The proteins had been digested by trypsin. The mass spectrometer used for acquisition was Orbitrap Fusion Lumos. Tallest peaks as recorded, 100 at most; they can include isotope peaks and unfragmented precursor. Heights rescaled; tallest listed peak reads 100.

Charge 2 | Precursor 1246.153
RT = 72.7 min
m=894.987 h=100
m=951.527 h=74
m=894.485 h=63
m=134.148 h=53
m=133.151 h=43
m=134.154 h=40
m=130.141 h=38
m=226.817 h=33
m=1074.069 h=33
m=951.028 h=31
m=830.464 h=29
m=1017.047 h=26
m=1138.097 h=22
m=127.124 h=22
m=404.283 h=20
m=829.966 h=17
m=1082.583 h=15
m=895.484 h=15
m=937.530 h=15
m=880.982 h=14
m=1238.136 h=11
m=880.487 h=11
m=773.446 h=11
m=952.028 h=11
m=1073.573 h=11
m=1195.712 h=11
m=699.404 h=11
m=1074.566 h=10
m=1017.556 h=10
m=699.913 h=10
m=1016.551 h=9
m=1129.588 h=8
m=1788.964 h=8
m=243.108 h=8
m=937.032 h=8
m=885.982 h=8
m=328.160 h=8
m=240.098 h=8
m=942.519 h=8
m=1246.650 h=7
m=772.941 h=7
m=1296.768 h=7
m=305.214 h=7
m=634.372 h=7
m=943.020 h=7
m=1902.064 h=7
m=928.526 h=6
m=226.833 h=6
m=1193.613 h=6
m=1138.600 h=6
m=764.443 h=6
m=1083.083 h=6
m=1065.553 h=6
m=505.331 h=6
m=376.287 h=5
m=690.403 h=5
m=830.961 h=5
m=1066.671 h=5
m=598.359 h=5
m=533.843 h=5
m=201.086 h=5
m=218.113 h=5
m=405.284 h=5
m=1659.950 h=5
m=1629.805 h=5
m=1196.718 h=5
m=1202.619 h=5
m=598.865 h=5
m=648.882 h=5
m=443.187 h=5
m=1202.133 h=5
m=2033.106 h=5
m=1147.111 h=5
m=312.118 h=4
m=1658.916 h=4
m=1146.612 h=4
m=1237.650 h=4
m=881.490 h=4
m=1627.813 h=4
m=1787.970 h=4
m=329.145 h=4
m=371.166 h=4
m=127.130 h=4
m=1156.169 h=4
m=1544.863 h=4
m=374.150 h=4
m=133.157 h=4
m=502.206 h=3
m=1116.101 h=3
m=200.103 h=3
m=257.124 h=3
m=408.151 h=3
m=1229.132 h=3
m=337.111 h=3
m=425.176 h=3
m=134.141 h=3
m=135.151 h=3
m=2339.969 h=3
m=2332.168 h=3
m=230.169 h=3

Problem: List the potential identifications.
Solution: (tmtpro)-VTEK(tmtpro)ETTFNELMNQQA - very strong

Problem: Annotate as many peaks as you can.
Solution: [(894.987, "b10++ iso1"), (894.485, "b10++"), (134.148, "tag reporter"), (133.151, "tag reporter"), (134.154, "tag reporter"), (130.141, "tag reporter"), (951.028, "b11++"), (830.464, "b9++ iso1"), (127.124, "tag reporter"), (404.283, "b1"), (829.966, "b9++"), (895.484, "b10++ iso2"), (773.446, "b8++ iso1"), (1073.573, "b13++"), (1195.712, "b5"), (1016.551, "b12++"), (1788.964, "b10 iso1"), (885.982, "b10-NH3++"), (328.160, "y3-H2O"), (942.519, "b11-NH3++"), (772.941, "b8++"), (1296.768, "b6"), (305.214, "tag ion"), (634.372, "b3"), (943.020, "b11-NH3++ iso1"), (764.443, "internal-K(tmtpro)ETT"), (505.331, "b2"), (376.287, "a1"), (830.961, "b9++ iso2"), (1066.671, "b4"), (201.086, "y2-NH3"), (218.113, "y2"), (405.284, "b1 iso1"), (1196.718, "b5 iso1"), (443.187, "y4-NH3"), (1658.916, "b9"), (1237.650, "p-NH3++"), (1787.970, "b10"), (329.145, "y3-NH3"), (371.166, "internal-NQQ"), (127.130, "tag reporter"), (1544.863, "b8"), (374.150, "internal-MNQ"), (133.157, "tag reporter"), (502.206, "internal-MNQQ"), (200.103, "y2-H2O"), (134.141, "tag reporter"), (135.151, "tag reporter")]

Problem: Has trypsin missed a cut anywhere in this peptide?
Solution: 1 in total, after K4.

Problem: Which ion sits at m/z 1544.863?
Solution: The signal at m/z 1544.863 is annotated b8: the first 8 residues (VTEKETTF), charge 1+.

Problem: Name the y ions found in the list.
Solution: y2.